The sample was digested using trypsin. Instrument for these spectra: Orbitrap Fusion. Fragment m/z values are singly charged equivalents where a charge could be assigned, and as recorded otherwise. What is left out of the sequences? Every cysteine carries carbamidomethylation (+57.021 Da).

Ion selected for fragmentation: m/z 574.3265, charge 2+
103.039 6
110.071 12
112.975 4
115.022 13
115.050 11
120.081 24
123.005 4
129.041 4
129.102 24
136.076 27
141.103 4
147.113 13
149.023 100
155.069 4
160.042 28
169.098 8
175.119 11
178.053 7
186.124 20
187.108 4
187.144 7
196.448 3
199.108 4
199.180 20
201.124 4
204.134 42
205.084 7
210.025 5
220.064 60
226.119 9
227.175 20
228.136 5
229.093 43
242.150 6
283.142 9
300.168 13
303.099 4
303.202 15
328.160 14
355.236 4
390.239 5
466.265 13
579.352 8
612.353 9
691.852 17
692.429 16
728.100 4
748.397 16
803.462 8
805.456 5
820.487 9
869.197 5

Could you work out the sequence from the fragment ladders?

The precursor has m/z 574.3265 and charge 2+, which gives a neutral mass of 1146.638 Da.

y ladder, starting at 19.018 for water plus a proton, read from the C-terminus:
y1 147.113: +128.095 = K
y2 204.134: +57.021 = G
y3 303.202: +99.068 = V
y4 466.265: +163.063 = Y
y5 579.352: +113.087 = L/I
y6 692.429: +113.077 = L/I
y7 820.487: +128.058 = Q
Delta (MH+ - last y): 327.16 = a gap that this step does not resolve

In the b series, reading runs from the N-terminus and begins at a proton (1.007):
b ion 115.050: +114.043 = tentatively N, or G + G
b ion 229.093: +114.043 = N
b ion 328.160: +99.067 = V

From these steps alone: [114.043]NVQLLYVGK. L stands for leucine or isoleucine, which have the same mass.

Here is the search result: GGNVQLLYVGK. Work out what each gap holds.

The gap of 114.043 is GG, calculated 114.043.
Calculated mass 1146.640 Da; observed 1146.638 Da.

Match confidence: 99%
Ion assignments:
mz,ion
147.113,y1 +K
204.134,y2 +G
303.202,y3 +V
466.265,y4 +Y
579.352,y5 +L
692.429,y6 +L
820.487,y7 +Q
115.050,b2 +GG
229.093,b3 +N
328.160,b4 +V
129.102,y1-H2O
186.124,y2-H2O
187.108,y2-NH3
803.462,y7-NH3
300.168,a4
355.236,internal-QLL
390.239,internal-LLY
136.076,immonium Y